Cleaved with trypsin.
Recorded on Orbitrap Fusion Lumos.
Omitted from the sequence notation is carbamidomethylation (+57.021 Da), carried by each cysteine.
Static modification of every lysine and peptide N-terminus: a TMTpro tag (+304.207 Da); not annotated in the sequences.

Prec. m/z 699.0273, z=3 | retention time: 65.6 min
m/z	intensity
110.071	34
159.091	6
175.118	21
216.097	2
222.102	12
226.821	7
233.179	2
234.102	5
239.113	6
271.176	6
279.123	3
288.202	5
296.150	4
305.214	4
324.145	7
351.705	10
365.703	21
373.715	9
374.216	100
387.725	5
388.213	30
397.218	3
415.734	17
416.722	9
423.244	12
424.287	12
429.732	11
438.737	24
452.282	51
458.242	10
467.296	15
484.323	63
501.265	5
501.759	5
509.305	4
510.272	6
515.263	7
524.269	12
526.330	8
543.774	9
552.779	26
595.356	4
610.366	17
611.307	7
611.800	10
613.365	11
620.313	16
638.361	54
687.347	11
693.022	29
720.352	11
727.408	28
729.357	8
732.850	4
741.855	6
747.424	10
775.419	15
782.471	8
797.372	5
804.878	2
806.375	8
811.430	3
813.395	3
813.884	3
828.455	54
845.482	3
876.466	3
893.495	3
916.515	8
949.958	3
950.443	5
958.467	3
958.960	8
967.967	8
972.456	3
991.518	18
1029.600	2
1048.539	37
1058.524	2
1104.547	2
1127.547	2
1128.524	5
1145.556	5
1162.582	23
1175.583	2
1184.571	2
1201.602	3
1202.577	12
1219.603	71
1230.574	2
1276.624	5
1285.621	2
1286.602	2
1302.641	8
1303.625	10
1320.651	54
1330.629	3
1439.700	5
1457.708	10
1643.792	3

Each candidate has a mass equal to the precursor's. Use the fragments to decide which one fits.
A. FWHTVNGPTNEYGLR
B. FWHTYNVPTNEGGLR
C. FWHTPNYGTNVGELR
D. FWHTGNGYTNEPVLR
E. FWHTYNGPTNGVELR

Candidate D, FWHTGNGYTNEPVLR.

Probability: 99%
Annotated peaks: 175.12: y1; 288.20: y2; 484.32: y4; 613.37: y5; 727.41: y6; 828.46: y7; 991.52: y8; 1048.54: y9; 1162.58: y10; 1219.60: y11; 1320.65: y12; 1457.71: y13; 729.36: y13^2+; 1643.79: y14; 452.28: b1; 638.36: b2; 775.42: b3; 388.21: b3^2+; 876.47: b4; 438.74: b4^2+; 524.27: b6^2+; 1104.55: b7; 552.78: b7^2+; 741.86: b10^2+; 806.38: b11^2+; 271.18: y2-NH3; 467.30: y4-NH3; 595.36: y5-H2O; 811.43: y7-NH3; 1145.56: y10-NH3; 1201.60: y11-H2O; 1202.58: y11-NH3; 1302.64: y12-H2O; 1303.63: y12-NH3; 1439.70: y13-H2O; 720.35: y13-H2O^2+; 813.40: y14-H2O^2+; 813.88: y14-NH3^2+; 429.73: b4-H2O^2+; 458.24: b5-H2O^2+; 515.26: b6-H2O^2+; 543.77: b7-H2O^2+; 732.85: b10-H2O^2+; 797.37: b11-H2O^2+; 424.29: a1; 610.37: a2; 747.42: a3; 693.02: parent-H2O^3+; 216.10: int(TN); 239.11: int(HT); 296.15: int(WH-CO); 324.15: int(WH); 110.07: imm(H); 159.09: imm(W); 305.21: tag ion
Further peaks fit a co-eluting peptide: NGALNAAIVGQPAYK (3+), giving 782.47: y4; 845.48: b6; 916.52: b7; 1029.60: b8